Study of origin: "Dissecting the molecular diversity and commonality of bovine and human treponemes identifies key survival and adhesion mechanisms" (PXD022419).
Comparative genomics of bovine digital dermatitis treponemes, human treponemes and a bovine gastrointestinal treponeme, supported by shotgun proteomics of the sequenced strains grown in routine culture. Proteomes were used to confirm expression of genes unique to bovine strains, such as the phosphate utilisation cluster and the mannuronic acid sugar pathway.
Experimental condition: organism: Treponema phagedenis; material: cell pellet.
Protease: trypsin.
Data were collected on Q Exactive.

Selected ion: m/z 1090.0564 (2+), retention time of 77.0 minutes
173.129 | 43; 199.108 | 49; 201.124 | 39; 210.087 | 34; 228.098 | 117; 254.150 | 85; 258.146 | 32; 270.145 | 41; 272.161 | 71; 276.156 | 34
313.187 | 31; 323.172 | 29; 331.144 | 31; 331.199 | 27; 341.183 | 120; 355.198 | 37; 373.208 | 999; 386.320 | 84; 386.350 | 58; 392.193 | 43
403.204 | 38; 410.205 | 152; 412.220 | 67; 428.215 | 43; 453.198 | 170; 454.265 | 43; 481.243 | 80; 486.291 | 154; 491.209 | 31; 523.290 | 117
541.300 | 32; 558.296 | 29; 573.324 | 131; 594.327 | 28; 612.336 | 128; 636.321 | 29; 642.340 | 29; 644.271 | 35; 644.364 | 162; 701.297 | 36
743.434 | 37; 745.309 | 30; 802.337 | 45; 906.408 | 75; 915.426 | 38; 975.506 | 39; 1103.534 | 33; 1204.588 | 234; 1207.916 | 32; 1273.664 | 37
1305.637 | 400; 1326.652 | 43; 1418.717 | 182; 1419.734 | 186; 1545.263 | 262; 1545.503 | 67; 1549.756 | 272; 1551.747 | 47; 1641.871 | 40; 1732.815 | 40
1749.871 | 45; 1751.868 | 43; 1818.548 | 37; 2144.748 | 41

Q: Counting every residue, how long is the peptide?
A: 21 residues long.

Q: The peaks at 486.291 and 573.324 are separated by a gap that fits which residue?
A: Gap: 87.033 | Match: serine (S) | Residue mass: 87.032

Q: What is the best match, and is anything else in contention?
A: ASSIASLMLTTEC(cam)AVASIPEK (high, 98%)

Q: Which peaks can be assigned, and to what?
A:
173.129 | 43 internal SI-CO; 199.108 | 49 none; 201.124 | 39 internal SI; 210.087 | 34 none; 228.098 | 117 b3-H2O; 254.150 | 85 internal SIA-H2O; 258.146 | 32 y2-H2O; 270.145 | 41 none; 272.161 | 71 internal SIA; 276.156 | 34 y2
313.187 | 31 none; 323.172 | 29 none; 331.144 | 31 internal C(cam)AV; 331.199 | 27 none; 341.183 | 120 b4-H2O; 355.198 | 37 y3-H2O; 373.208 | 999 y3; 386.320 | 84 none; 386.350 | 58 none; 392.193 | 43 none
403.204 | 38 internal ASLM; 410.205 | 152 none; 412.220 | 67 b5-H2O; 428.215 | 43 none; 453.198 | 170 none; 454.265 | 43 none; 481.243 | 80 none; 486.291 | 154 y4; 491.209 | 31 none; 523.290 | 117 none
541.300 | 32 none; 558.296 | 29 none; 573.324 | 131 y5; 594.327 | 28 none; 612.336 | 128 b7-H2O; 636.321 | 29 none; 642.340 | 29 none; 644.271 | 35 none; 644.364 | 162 y6; 701.297 | 36 none
743.434 | 37 y7; 745.309 | 30 none; 802.337 | 45 none; 906.408 | 75 none; 915.426 | 38 none; 975.506 | 39 b10; 1103.534 | 33 y10; 1204.588 | 234 y11; 1207.916 | 32 none; 1273.664 | 37 none
1305.637 | 400 y12; 1326.652 | 43 none; 1418.717 | 182 y13; 1419.734 | 186 none; 1545.263 | 262 none; 1545.503 | 67 none; 1549.756 | 272 y14; 1551.747 | 47 none; 1641.871 | 40 none; 1732.815 | 40 none
1749.871 | 45 y16; 1751.868 | 43 none; 1818.548 | 37 none; 2144.748 | 41 none

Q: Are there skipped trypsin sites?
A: It has none.

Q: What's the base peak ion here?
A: The peak at m/z 373.208 is assigned to y3, which represents the last 3 residues (PEK), charge 1+.